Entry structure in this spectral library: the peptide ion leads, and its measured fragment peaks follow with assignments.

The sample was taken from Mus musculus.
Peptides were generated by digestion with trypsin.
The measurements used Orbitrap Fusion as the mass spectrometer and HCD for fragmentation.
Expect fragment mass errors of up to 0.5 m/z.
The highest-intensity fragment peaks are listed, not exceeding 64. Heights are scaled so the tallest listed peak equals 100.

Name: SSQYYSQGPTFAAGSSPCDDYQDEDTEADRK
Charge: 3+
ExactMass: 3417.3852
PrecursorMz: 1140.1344
msms:
- [129.10, 11, "y1-H2O"]
- [136.07, 18, "imm(Y)"]
- [175.11, 11, "b2"]
- [216.09, 9]
- [285.16, 13, "b3-H2O or y2-H2O"]
- [292.14, 9]
- [299.21, 7]
- [303.18, 48, "y2 or b3"]
- [421.21, 8]
- [431.21, 8]
- [438.21, 15, "a4"]
- [466.21, 37, "b4"]
- [467.22, 7, "b4 iso1"]
- [489.31, 11, "y4"]
- [518.25, 7]
- [539.94, 8, "y9 2+"]
- [584.33, 9]
- [601.35, 14, "y5-NH3 or a5"]
- [618.33, 10, "y5"]
- [629.33, 15, "b5"]
- [663.35, 9]
- [685.50, 7, "y11 2+"]
- [694.30, 7]
- [719.41, 16, "y6"]
- [742.56, 7]
- [792.78, 75]
- [793.57, 99]
- [796.70, 8]
- [797.58, 9]
- [834.51, 11, "y7"]
- [840.12, 7, "y23 3+"]
- [846.43, 13]
- [890.67, 9]
- [894.28, 8]
- [895.68, 8]
- [900.66, 34, "y15 2+"]
- [911.84, 19]
- [913.71, 68]
- [914.61, 24]
- [944.09, 20, "y16 2+"]
- [945.37, 48]
- [1016.21, 31, "y18 2+"]
- [1051.68, 32, "y19 2+"]
- [1076.42, 11]
- [1078.54, 16, "y9"]
- [1086.85, 16, "y20 2+"]
- [1087.58, 26]
- [1106.93, 90, "b21 2+"]
- [1107.72, 64]
- [1122.61, 32]
- [1123.67, 26]
- [1208.37, 10]
- [1259.77, 43, "y23 2+"]
- [1260.66, 18]
- [1279.31, 11]
- [1288.35, 100, "y24 2+"]
- [1289.24, 31]
- [1343.35, 16]
- [1344.25, 15]
- [1352.68, 9]
- [1369.61, 12, "y11"]
- [1395.89, 35, "y26 2+"]
- [1396.70, 15]
- [1477.91, 10]
Reliability: confident, 98%

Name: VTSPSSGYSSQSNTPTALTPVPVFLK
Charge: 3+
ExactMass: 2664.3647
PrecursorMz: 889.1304
msms:
- [129.11, 11, "y1-H2O"]
- [136.08, 12, "imm(Y)"]
- [181.08, 11]
- [183.18, 15, "b2-H2O"]
- [185.13, 14]
- [199.07, 12]
- [201.14, 13, "b2"]
- [216.07, 8]
- [252.09, 17]
- [260.13, 9, "y2 or a3"]
- [270.19, 38, "b3-H2O"]
- [303.18, 8]
- [344.16, 11]
- [355.16, 9]
- [383.27, 11]
- [400.35, 9, "y7 2+"]
- [407.32, 16, "y3"]
- [450.84, 12, "y8 2+"]
- [466.22, 15]
- [484.27, 12]
- [548.97, 17]
- [583.53, 10]
- [592.21, 9]
- [603.41, 64, "y5"]
- [604.40, 26, "y5 iso1"]
- [641.82, 15, "b13 2+ or y12 2+"]
- [642.52, 17]
- [683.48, 14, "b14-H2O 2+ or y13-H2O 2+"]
- [692.54, 16, "y13 2+ or b14 2+"]
- [761.36, 10, "b8-H2O"]
- [773.36, 12]
- [774.49, 9]
- [779.46, 11, "b8"]
- [782.18, 11]
- [799.52, 100, "y7"]
- [800.54, 51, "y7 iso1"]
- [801.54, 12]
- [881.21, 15]
- [900.58, 71, "y8"]
- [901.59, 34, "y8 iso1"]
- [902.54, 15]
- [930.39, 11]
- [982.58, 10, "b20 2+"]
- [995.53, 10]
- [1013.65, 27, "y9"]
- [1014.66, 22]
- [1015.81, 12]
- [1084.68, 17, "y10"]
- [1085.66, 16]
- [1096.50, 11]
- [1168.60, 9, "b12"]
- [1180.75, 15, "y23-H2O 2+"]
- [1181.78, 8]
- [1185.73, 14, "y11"]
- [1186.77, 12, "y11 iso1"]
- [1237.63, 15]
- [1264.70, 16]
- [1265.78, 14]
- [1282.79, 60, "y12"]
- [1283.82, 42]
- [1284.77, 15]
- [1365.69, 12]
- [1383.65, 15, "b14"]
- [1384.68, 11, "b14 iso1"]
Reliability: confident, 99%

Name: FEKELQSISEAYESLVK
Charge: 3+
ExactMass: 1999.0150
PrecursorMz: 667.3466
msms:
- [129.09, 26, "y1-H2O"]
- [136.11, 25, "imm(Y)"]
- [147.08, 16, "y1"]
- [173.08, 18]
- [183.15, 14]
- [199.14, 21]
- [201.06, 18]
- [217.08, 23]
- [246.20, 20, "y2"]
- [249.15, 27, "a2"]
- [272.15, 15]
- [277.11, 15, "b2"]
- [312.13, 7]
- [358.27, 8]
- [359.11, 8]
- [371.20, 12]
- [385.26, 20]
- [388.30, 15, "b6 2+"]
- [422.83, 33]
- [446.31, 25, "y4"]
- [456.40, 12]
- [464.37, 16]
- [465.42, 26]
- [474.47, 17]
- [513.54, 13, "y9 2+"]
- [531.46, 14]
- [550.80, 12]
- [575.37, 21, "y5"]
- [586.40, 26]
- [587.37, 13]
- [636.05, 35]
- [647.35, 14, "b5"]
- [691.58, 13]
- [693.59, 67]
- [738.41, 47, "y6"]
- [739.43, 22, "y6 iso1"]
- [743.41, 17]
- [750.05, 46]
- [785.72, 63]
- [786.59, 23]
- [809.48, 67, "y7"]
- [810.47, 29, "y7 iso1"]
- [820.85, 41]
- [821.65, 41, "b14 2+"]
- [845.43, 25, "b7-NH3"]
- [862.45, 38, "b7 or y15 2+"]
- [927.45, 51, "b16 2+ or y16 2+"]
- [928.47, 18]
- [938.49, 35, "y8"]
- [939.48, 19, "y8 iso1"]
- [948.52, 17]
- [949.47, 26]
- [1025.53, 100, "y9"]
- [1026.55, 58, "y9 iso1"]
- [1027.52, 27]
- [1058.58, 13]
- [1062.58, 11, "b9"]
- [1083.49, 11]
- [1138.63, 8, "y10"]
- [1139.58, 4, "y10 iso1"]
- [1168.71, 4]
- [1225.71, 8, "y11"]
- [1226.61, 4, "y11 iso1"]
- [1227.40, 4]
Reliability: confident, 99%

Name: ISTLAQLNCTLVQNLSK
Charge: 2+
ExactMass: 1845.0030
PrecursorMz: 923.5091
msms:
- [129.13, 44, "y1-H2O"]
- [136.08, 74]
- [147.15, 26, "y1"]
- [159.08, 28]
- [175.09, 30]
- [183.16, 25, "b2-H2O"]
- [201.19, 33, "b2"]
- [235.15, 33]
- [240.14, 20]
- [270.16, 29]
- [284.21, 60, "b3-H2O"]
- [288.12, 59]
- [302.15, 30, "b3"]
- [355.16, 22]
- [373.23, 43]
- [397.27, 20, "b4-H2O"]
- [461.21, 32, "y4"]
- [468.25, 28, "b5-H2O"]
- [484.47, 22]
- [486.31, 22, "b5"]
- [490.28, 22]
- [496.31, 24]
- [589.32, 34, "y5"]
- [593.40, 46]
- [594.46, 26]
- [596.40, 23, "b6-H2O"]
- [628.39, 23]
- [688.44, 27, "y6"]
- [724.39, 39]
- [725.40, 22]
- [769.27, 21]
- [770.26, 42]
- [794.53, 24]
- [819.19, 100]
- [867.67, 97]
- [868.64, 34]
- [879.57, 24]
- [883.70, 51]
- [894.11, 40]
- [927.58, 28, "b9-NH3"]
- [936.34, 32]
- [968.53, 68]
- [969.54, 36]
- [1000.12, 34]
- [1005.55, 40, "y9"]
- [1035.78, 37]
- [1070.54, 31]
- [1091.57, 85]
- [1092.24, 55]
- [1102.48, 25, "y10-NH3"]
- [1119.64, 94, "y10"]
- [1120.59, 42, "y10 iso1"]
- [1121.64, 22]
- [1134.67, 31]
- [1169.77, 27]
- [1202.65, 57]
- [1203.62, 32]
- [1232.68, 71, "y11"]
- [1233.72, 34, "y11 iso1"]
- [1340.41, 49]
- [1341.33, 37]
- [1360.77, 46, "y12"]
- [1361.76, 21, "y12 iso1"]
- [1431.77, 23, "y13"]
Reliability: confident, 99%

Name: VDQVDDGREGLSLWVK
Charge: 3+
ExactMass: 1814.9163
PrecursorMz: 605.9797
msms:
- [129.11, 66, "y1-H2O"]
- [130.09, 32]
- [136.04, 37]
- [147.08, 40, "y1"]
- [159.13, 48, "imm(W)"]
- [173.14, 39]
- [200.13, 25]
- [201.09, 31]
- [215.12, 34, "b2"]
- [244.16, 17]
- [256.14, 18]
- [258.14, 18]
- [315.27, 11, "a3"]
- [341.19, 11]
- [343.19, 30, "b3"]
- [344.19, 10]
- [359.19, 9]
- [361.19, 11]
- [401.34, 12]
- [419.32, 13]
- [432.23, 16, "y3"]
- [434.32, 12, "b8-H2O 2+"]
- [476.36, 15]
- [493.28, 12]
- [528.98, 43]
- [572.97, 32, "y10 2+"]
- [574.95, 25]
- [579.36, 32]
- [584.98, 25]
- [597.65, 24]
- [630.44, 32, "y11 2+"]
- [687.72, 39, "y12 2+"]
- [688.43, 43]
- [719.63, 19]
- [725.90, 19]
- [737.58, 73, "y13 2+"]
- [738.52, 23]
- [793.04, 48]
- [794.08, 17]
- [801.29, 42, "y14 2+"]
- [802.09, 47]
- [841.45, 29]
- [843.39, 25]
- [859.25, 100, "y15 2+"]
- [860.07, 31]
- [918.46, 12]
- [943.42, 12]
- [950.67, 13]
- [955.52, 15]
- [981.53, 13]
- [999.64, 13]
- [1005.62, 9]
- [1008.44, 7]
- [1009.52, 19]
- [1010.53, 11]
- [1042.55, 9]
- [1065.48, 7]
- [1113.53, 5]
- [1129.58, 7]
- [1153.56, 6]
- [1214.65, 5]
- [1216.51, 4]
- [1228.61, 6]
- [1229.47, 5]
Reliability: confident, 99%